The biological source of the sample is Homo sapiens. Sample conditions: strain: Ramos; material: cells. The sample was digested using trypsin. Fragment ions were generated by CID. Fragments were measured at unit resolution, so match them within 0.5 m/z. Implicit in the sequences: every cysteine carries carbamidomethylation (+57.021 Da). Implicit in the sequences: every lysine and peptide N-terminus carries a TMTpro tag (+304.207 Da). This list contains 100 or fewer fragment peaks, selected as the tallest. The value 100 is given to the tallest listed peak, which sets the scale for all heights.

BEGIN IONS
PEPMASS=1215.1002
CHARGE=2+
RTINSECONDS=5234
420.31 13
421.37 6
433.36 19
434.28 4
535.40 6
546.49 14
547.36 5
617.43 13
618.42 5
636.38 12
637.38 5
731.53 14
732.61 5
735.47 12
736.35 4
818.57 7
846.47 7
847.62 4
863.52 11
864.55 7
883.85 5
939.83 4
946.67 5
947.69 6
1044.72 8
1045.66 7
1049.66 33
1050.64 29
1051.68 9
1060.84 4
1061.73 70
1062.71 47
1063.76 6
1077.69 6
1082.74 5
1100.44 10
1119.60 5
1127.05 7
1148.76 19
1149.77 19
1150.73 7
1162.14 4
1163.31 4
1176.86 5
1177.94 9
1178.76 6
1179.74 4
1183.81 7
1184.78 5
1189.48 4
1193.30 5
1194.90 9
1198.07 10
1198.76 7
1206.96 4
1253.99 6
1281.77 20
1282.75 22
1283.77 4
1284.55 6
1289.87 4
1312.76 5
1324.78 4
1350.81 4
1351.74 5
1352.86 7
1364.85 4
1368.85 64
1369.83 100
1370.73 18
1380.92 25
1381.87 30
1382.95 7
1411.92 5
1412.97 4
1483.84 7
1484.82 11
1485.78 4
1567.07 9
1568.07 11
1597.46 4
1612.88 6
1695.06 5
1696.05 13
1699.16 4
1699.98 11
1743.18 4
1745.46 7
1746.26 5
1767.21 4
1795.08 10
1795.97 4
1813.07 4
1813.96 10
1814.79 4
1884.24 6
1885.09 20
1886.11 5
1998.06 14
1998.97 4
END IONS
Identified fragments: 420.31 (y(3) +MNR), 535.40 (y(4) +D), 636.38 (y(5) +T), 735.47 (y(6) +V), 863.52 (y(7) +Q), 1049.66 (y(8) +W), 1148.76 (y(9) +V), 1368.85 (y(11) +GY), 1483.84 (y(12) +D), 433.36 (b(1) +Q), 546.49 (b(2) +I), 617.43 (b(3) +A), 731.53 (b(4) +N), 818.57 (b(5) +S), 946.67 (b(6) +Q), 1061.73 (b(7) +D), 1281.77 (b(9) +GY), 1380.92 (b(10) +V), 1567.07 (b(11) +W), 1695.06 (b(12) +Q), 846.47 (y(7)-17), 1350.81 (y(11)-18), 1351.74 (y(11)-17), 1044.72 (b(7)-17), 1352.86 (a(10)), 434.28 (b(1) isotope), 547.36 (b(2) isotope), 637.38 (y(5) isotope), 732.61 (b(4) isotope), 736.35 (y(6) isotope), 847.62 (y(7)-17 isotope), 864.55 (y(7) isotope), 1062.71 (b(7) isotope), 1568.07 (b(11) isotope)
Peptide candidates:
  QIANSQDGYVWQVTDMNR 99%
Modifications: only the fixed ones
Elemental formula: C98[13C]7H162N28[15N]2O34S
Monoisotopic mass: 2428.1766 Da
Cleavages seen: 14 of 17
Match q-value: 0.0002
From protein: RNA-binding protein RO60 (RO60, P10155)
Protein's organism: Homo sapiens
Precursor neutral mass: 2428.186 Da
Residues whose order the peaks leave open: G8-Y9, M16-R18